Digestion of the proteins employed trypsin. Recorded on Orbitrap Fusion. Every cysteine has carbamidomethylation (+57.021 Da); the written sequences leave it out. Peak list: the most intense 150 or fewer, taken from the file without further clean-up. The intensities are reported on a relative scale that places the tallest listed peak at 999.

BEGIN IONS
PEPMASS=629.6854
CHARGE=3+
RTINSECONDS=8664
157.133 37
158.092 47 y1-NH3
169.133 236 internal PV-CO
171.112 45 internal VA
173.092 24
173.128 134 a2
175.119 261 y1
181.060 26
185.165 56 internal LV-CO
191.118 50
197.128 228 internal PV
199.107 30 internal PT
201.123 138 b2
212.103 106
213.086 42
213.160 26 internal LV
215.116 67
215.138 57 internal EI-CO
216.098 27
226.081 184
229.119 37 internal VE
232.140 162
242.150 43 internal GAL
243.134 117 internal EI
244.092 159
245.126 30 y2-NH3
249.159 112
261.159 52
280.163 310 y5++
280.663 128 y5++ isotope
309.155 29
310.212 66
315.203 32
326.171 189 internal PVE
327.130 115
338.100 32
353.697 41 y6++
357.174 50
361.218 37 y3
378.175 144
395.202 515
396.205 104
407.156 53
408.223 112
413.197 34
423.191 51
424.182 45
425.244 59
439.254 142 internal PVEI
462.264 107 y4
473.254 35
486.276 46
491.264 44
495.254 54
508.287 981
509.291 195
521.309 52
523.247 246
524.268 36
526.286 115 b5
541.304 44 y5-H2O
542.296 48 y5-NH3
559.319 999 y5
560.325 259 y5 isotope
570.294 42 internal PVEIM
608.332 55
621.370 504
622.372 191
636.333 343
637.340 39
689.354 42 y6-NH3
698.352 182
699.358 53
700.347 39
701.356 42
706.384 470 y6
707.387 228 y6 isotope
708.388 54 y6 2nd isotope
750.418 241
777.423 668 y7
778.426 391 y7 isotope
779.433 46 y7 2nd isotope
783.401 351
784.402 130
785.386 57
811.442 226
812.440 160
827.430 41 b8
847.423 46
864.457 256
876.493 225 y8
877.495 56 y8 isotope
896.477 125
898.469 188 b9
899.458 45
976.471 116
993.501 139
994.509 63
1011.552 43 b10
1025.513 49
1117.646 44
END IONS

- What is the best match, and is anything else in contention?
  LSPVEIMGALVAFPTVSR
Chance of being right: 99%
Looks chimeric with: DPNPVIFLENEILYGR (3+), giving 213.086 -> b2 | 232.140 -> y2 | 327.130 -> b3 | 395.202 -> y3 | 424.182 -> b4 | 508.287 -> y4 | 523.247 -> b5 | 621.370 -> y5 | 636.333 -> b6 | 750.418 -> y6 | 783.401 -> b7 | 864.457 -> y7 | 993.501 -> y8